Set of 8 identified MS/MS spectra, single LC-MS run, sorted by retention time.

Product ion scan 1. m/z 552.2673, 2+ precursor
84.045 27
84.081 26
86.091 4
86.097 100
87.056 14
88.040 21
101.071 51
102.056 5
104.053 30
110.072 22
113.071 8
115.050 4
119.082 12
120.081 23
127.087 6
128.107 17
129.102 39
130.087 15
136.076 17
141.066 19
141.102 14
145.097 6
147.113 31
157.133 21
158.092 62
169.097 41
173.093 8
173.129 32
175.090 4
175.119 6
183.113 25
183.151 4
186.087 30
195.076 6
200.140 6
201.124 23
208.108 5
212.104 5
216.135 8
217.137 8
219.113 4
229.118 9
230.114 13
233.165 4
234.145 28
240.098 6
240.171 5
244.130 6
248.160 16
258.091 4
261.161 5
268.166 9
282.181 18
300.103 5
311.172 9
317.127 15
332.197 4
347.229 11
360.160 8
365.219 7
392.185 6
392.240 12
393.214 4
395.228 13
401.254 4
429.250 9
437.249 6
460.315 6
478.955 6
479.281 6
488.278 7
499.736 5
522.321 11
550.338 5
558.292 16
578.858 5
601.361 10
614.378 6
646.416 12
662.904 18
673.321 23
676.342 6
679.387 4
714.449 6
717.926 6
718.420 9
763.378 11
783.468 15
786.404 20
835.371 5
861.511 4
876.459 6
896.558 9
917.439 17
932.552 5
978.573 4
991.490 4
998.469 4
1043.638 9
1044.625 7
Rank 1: NAMIDYFTK at M+1 - 99%
Matched intensity: 41%
Fragment annotation: 147.113 y1, 248.160 y2, 395.228 y3, 558.292 y4, 673.321 y5, 786.404 y6, 917.439 y7, 186.087 b2, 317.127 b3, 129.102 y1-H2O, 130.087 y1-NH3, 300.103 b3-NH3, 87.056 a1, 158.092 a2, 360.160 int. MID, 392.185 int. IDY, 84.081 imm(K-NH3), 86.097 imm(L/I), 88.040 imm(D), 104.053 imm(M), 120.081 imm(F), 136.076 imm(Y)

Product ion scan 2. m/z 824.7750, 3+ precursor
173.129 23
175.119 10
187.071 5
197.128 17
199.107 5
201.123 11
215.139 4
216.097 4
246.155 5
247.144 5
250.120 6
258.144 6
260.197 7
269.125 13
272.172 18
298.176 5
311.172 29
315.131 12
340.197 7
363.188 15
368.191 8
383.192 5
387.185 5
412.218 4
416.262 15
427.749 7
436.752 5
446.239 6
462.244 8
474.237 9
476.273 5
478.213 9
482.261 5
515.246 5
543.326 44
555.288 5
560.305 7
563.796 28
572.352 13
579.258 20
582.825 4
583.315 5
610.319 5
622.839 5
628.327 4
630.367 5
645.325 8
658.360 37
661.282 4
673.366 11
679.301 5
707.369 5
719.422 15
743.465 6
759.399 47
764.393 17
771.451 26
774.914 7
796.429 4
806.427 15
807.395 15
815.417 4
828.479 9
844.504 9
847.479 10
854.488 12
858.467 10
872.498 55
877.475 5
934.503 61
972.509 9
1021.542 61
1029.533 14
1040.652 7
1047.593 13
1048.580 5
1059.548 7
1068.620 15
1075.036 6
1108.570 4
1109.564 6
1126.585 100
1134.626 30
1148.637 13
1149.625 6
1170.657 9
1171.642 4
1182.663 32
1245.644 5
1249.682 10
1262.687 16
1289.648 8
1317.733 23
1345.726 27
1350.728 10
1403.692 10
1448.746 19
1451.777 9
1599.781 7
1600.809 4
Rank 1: RTGFPVLTPVNYPGNVTN(deam)GTIPR at M+1 - 90%
Matched intensity: 55%
Fragment annotation: 175.119 y1, 272.172 y2, 543.326 y5, 759.399 y7, 858.467 y8, 972.509 y9, 1029.533 y10, 1126.585 y11, 563.796 y11++, 1289.648 y12, 645.325 y12++, 1403.692 y13, 462.244 b4, 658.360 b6, 771.451 b7, 872.498 b8, 436.752 b8++, 1068.620 b10, 1182.663 b11, 1345.726 b12, 673.366 b12++, 1108.570 y11-H2O, 1109.564 y11-NH3, 555.288 y11-NH3++, 854.488 b8-H2O, 427.749 b8-H2O++, 476.273 b9-H2O++, 582.825 b11-H2O++, 844.504 a8, 1317.733 a12, 173.129 int. VT-CO, 197.128 int. PV, 199.107 int. TP, 201.123 int. VT, 215.139 int. LT, 269.125 int. PGN, 298.176 int. TPV, 311.172 int. PVN, 368.191 int. PGNV, 387.185 int. N(deam)GTI, 412.218 int. TPVN, 474.237 int. PVNY

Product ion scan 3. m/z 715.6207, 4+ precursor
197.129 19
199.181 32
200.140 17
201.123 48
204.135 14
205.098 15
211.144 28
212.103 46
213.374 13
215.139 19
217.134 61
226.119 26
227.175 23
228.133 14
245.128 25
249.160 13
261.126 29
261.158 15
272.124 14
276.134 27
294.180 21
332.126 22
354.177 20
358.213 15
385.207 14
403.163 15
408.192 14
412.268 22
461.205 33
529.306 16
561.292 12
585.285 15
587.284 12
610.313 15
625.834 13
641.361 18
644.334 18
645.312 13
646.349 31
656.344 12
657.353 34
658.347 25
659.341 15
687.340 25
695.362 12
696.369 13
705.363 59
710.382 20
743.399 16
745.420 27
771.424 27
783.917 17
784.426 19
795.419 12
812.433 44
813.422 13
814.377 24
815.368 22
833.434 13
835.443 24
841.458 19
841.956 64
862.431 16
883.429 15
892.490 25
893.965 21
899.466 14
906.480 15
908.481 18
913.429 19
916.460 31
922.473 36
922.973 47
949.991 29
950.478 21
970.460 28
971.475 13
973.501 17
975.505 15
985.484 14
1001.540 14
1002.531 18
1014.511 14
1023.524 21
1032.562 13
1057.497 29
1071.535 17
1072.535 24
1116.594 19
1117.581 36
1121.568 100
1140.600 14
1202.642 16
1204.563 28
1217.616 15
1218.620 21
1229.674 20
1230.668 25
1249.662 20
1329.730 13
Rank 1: IM(ox)PVTFPNVGYGFAVKPQQETMLFK at M+1 - 98%
Matched intensity: 31%
Fragment annotation: 294.180 y2, 204.135 y3++, 1121.568 y9, 561.292 y9++, 1249.662 y10, 710.382 y12++, 783.917 y13++, 812.433 y14++, 893.965 y15++, 922.473 y16++, 261.126 b2, 705.363 b6, 916.460 b8, 1072.535 b10, 197.129 b2-CH4SO, 641.361 b6-CH4SO, 1217.616 b11-H2O, 973.501 b18-NH3++, 276.134 int. GFA, 354.177 int. PQQ, 656.344 int. PVTFPN, 657.353 int. PVTFPN 13C, 784.426 y13++ 13C, 922.973 y16++ 13C, 1218.620 b11-H2O 13C

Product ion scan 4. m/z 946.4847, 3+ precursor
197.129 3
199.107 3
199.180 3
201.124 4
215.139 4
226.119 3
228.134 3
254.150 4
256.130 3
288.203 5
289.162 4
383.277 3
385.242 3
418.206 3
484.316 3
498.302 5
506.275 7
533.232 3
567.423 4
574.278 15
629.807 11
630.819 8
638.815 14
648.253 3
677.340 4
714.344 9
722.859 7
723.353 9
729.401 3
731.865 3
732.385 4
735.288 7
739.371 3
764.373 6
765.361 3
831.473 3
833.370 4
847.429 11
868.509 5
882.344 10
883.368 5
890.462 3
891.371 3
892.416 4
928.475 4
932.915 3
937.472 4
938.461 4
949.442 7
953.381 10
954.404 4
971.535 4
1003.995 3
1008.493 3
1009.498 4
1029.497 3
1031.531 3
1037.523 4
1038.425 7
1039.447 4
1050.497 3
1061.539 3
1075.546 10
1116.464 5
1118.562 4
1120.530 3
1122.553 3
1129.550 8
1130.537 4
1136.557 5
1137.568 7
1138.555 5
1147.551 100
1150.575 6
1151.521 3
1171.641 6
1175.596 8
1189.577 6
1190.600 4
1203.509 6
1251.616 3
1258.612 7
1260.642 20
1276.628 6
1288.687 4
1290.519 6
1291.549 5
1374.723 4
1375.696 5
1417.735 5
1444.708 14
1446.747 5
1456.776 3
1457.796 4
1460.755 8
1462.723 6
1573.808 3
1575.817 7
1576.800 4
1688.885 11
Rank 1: RIIDFSDVENSVSILPTGQSGNPFSR at M+2 - 99%
Matched intensity: 55%
Fragment annotation: 506.275 y4, 677.340 y6, 764.373 y7, 892.416 y8, 949.442 y9, 1050.497 y10, 1147.551 y11, 574.278 y11++, 1260.642 y12, 630.819 y12++, 1460.755 y14, 383.277 b3, 498.302 b4, 847.429 b7, 1075.546 b9, 1189.577 b10, 1276.628 b11, 638.815 b11++, 1375.696 b12, 1462.723 b13, 731.865 b13++, 1575.817 b14, 1688.885 b15, 1129.550 y11-H2O, 1130.537 y11-NH3, 928.475 b8-H2O, 1258.612 b11-H2O, 629.807 b11-H2O++, 1444.708 b13-H2O, 722.859 b13-H2O++, 723.353 b13-NH3++, 199.107 int. PT, 201.124 int. SI, 256.130 int. PTG

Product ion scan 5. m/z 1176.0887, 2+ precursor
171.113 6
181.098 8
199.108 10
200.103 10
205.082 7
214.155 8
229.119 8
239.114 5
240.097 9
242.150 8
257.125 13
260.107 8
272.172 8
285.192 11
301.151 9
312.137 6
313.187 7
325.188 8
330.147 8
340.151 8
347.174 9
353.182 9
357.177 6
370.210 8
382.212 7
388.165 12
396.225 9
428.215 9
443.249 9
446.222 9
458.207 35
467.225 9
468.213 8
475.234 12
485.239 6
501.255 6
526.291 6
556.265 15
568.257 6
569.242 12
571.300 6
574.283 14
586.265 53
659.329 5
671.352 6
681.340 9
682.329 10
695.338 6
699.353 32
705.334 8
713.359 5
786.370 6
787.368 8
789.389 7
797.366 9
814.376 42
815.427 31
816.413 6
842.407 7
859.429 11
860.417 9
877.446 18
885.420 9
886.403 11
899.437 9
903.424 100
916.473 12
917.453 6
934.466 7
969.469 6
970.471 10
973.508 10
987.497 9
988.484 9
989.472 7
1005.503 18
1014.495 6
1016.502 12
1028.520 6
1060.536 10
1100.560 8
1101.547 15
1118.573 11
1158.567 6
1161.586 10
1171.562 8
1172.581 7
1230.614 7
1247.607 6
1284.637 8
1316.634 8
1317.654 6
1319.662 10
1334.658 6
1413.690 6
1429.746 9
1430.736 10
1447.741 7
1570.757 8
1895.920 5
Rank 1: AGAITTTNFGAIESLPTMQQLDA at M+1 - 99%
Matched intensity: 55%
Fragment annotation: 205.082 y2, 446.222 y4, 574.283 y5, 705.334 y6, 903.424 y8, 1016.502 y9, 200.103 b3, 313.187 b4, 877.446 b9, 934.466 b10, 1005.503 b11, 1118.573 b12, 1247.607 b13, 1334.658 b14, 1447.741 b15, 428.215 y4-H2O, 556.265 y5-H2O, 885.420 y8-H2O, 886.403 y8-NH3, 396.225 b5-H2O, 713.359 b8-NH3, 859.429 b9-H2O, 860.417 b9-NH3, 917.453 b10-NH3, 987.497 b11-H2O, 988.484 b11-NH3, 1100.560 b12-H2O, 1101.547 b12-NH3, 1230.614 b13-NH3, 1316.634 b14-H2O, 1317.654 b14-NH3, 1429.746 b15-H2O, 1430.736 b15-NH3, 285.192 a4, 242.150 int. GAI, 312.137 int. PTM-H2O, 330.147 int. PTM, 357.177 int. QLD, 370.210 int. QQL, 388.165 int. MQQ, 443.249 int. IESL, 458.207 int. PTMQ, 485.239 int. QQLD, 586.265 int. PTMQQ, 699.353 int. PTMQQL

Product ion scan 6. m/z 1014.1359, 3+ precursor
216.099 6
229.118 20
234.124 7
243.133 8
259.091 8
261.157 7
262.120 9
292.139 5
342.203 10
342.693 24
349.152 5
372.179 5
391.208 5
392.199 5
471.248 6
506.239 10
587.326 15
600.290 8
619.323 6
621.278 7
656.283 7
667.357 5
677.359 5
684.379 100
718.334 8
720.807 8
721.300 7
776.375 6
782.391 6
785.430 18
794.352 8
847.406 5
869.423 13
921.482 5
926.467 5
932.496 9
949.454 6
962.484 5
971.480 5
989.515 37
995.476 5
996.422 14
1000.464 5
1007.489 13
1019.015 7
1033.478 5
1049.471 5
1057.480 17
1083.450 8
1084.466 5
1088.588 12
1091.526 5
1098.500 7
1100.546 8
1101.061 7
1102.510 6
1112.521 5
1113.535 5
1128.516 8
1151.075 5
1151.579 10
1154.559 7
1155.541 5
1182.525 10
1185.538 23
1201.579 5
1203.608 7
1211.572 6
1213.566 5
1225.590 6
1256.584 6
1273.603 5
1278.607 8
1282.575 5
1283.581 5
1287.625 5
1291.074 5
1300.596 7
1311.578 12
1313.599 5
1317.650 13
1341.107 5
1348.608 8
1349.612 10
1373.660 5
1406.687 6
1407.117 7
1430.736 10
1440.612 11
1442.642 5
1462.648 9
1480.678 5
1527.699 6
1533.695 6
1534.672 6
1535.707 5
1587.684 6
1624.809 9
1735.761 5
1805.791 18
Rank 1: DIIEEYSGTQAANLANYGAGMSYLNMNK at M+2 - 90%; else DIIEEYSGTQAAN(deam)LANYGAGMSYLNMNK at M+1 - 5%
The extra dalton could be deamidation or an isotope peak.
Matched intensity: 20%
Fragment annotation (top candidate): 261.157 y2, 392.199 y3, 506.239 y4, 619.323 y5, 782.391 y6, 869.423 y7, 1000.464 y8, 1057.480 y9, 1128.516 y10, 1185.538 y11, 1348.608 y12, 1462.648 y13, 1533.695 y14, 229.118 b2, 342.203 b3, 471.248 b4, 600.290 b5, 1278.607 b12, 1349.612 y12 13C

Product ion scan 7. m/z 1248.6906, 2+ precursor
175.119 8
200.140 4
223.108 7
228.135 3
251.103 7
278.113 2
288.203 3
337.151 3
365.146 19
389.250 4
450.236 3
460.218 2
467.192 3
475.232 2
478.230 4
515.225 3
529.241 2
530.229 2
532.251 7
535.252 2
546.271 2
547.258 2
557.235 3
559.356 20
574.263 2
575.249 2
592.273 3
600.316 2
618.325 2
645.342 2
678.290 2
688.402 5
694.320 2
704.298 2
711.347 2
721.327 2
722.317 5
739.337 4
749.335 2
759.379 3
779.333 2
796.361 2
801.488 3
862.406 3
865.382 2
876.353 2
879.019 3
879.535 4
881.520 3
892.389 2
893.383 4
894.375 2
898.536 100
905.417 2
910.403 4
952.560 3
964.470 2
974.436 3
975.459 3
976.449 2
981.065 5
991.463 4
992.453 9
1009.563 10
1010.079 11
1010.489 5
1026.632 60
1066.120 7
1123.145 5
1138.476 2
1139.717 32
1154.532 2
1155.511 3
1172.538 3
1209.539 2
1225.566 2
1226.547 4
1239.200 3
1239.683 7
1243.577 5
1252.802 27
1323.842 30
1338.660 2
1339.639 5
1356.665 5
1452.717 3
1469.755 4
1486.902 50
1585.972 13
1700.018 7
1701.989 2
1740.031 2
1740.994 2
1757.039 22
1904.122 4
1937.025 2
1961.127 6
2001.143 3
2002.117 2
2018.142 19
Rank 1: SYNIGGFGNVYALIKPLEGLTLR at M+1 - 99%
Matched intensity: 85%
Fragment annotation: 175.119 y1, 288.203 y2, 389.250 y3, 559.356 y5, 688.402 y6, 801.488 y7, 898.536 y8, 1026.632 y9, 1139.717 y10, 1252.802 y11, 1323.842 y12, 1486.902 y13, 1585.972 y14, 1700.018 y15, 1757.039 y16, 879.019 y16++, 1904.122 y17, 952.560 y17++, 1961.127 y18, 981.065 y18++, 2018.142 y19, 1066.120 y20++, 1123.145 y21++, 251.103 b2, 365.146 b3, 478.230 b4, 535.252 b5, 592.273 b6, 739.337 b7, 796.361 b8, 910.403 b9, 1172.538 b11, 1243.577 b12, 1356.665 b13, 1469.755 b14, 1937.025 b18, 881.520 y8-NH3, 460.218 b4-H2O, 574.263 b6-H2O, 575.249 b6-NH3, 721.327 b7-H2O, 722.317 b7-NH3, 779.333 b8-NH3, 892.389 b9-H2O, 893.383 b9-NH3, 991.463 b10-H2O, 992.453 b10-NH3, 1154.532 b11-H2O, 1155.511 b11-NH3, 1225.566 b12-H2O, 1226.547 b12-NH3, 1338.660 b13-H2O, 1339.639 b13-NH3, 1452.717 b14-NH3, 223.108 a2, 337.151 a3, 450.236 a4, 711.347 a7, 1239.683 precursor-NH3++, 200.140 int. NI-CO, 228.135 int. NI, 278.113 int. YN

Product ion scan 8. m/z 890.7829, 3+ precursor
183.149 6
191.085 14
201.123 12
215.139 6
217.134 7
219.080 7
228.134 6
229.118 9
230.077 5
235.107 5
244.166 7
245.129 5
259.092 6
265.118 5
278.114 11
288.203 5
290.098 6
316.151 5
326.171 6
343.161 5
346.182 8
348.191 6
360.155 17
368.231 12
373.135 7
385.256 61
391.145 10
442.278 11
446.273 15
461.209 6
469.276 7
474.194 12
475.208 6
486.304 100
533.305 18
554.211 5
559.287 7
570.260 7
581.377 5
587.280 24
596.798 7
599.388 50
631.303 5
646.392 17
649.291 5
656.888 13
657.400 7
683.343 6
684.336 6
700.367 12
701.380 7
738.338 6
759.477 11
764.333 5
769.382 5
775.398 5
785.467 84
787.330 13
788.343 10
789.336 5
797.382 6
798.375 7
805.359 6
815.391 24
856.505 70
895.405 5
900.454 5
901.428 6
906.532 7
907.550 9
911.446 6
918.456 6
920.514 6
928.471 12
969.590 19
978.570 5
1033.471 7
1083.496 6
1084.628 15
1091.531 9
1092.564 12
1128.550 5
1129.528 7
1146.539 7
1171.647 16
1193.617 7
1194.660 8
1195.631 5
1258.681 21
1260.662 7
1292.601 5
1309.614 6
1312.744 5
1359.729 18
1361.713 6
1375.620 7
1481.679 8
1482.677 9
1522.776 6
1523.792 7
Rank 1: SMPFDNLIDLYTSSDIAWLTPIR at M+2 - 99%
Matched intensity: 56%
Fragment annotation: 288.203 y2, 385.256 y3, 486.304 y4, 599.388 y5, 785.467 y6, 856.505 y7, 969.590 y8, 1171.647 y10, 1258.681 y11, 1359.729 y12, 219.080 b2, 805.359 b7, 1033.471 b9, 1309.614 b11, 368.231 y3-NH3, 469.276 y4-NH3, 581.377 y5-H2O, 1128.550 b10-H2O, 1129.528 b10-NH3, 191.085 a2, 201.123 int. ID-CO, 215.139 int. LT, 217.134 int. PF-CO, 228.134 int. NL, 229.118 int. ID, 230.077 int. DN, 245.129 int. PF, 265.118 int. YT, 290.098 int. SSD, 316.151 int. SDI, 343.161 int. DNL, 360.155 int. PFD, 391.145 int. TSSD, 587.280 int. PFDNL, 700.367 int. PFDNLI

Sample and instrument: The sample was obtained from Maribacter sp. MAR_2009_72. Sample details: strain: MAR_2009_72 (DSM 29384); material: cells; medium: HaHa_100V with 0.3 g/L casamino acids; treatment: galactose; dose: 2 g/L; time: harvest at OD600 0.25. Protease used: trypsin. Recorded with HCD fragmentation (instrument: Q Exactive HF).